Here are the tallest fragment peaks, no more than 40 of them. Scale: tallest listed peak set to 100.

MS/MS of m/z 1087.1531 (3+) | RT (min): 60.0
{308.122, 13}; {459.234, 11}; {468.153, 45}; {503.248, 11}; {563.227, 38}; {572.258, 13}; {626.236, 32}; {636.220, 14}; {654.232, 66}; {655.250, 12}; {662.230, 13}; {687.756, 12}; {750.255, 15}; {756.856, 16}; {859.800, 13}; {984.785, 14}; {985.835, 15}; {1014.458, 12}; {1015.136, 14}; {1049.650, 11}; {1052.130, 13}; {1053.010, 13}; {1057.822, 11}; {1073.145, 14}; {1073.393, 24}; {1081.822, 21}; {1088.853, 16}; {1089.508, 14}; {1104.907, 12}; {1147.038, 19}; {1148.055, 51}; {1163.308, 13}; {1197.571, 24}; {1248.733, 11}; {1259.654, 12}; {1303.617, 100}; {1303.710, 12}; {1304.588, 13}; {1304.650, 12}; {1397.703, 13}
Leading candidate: (+57.02)-YSC(+57.02)WPDTPANTTANISC(+57.02)PWYLPWHHK (prob. 0.35)
Matched peaks:
- b2, 308.122
- b3, 468.153
- a4, 626.236
- b4-H2O, 636.220
- b4, 654.232
- y24(3+), 984.785
- y18-H2O(2+), 1089.508
- y19(2+), 1147.038
- y20(2+), 1197.571
- y22(2+), 1303.617

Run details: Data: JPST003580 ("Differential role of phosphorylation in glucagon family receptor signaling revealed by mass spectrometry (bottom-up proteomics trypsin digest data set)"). Sample from Homo sapiens. Experimental condition: strain: FreeStyle 293-F; material: cells; treatment: vehicle (DMSO); time: 10 min. Cleaved with trypsin.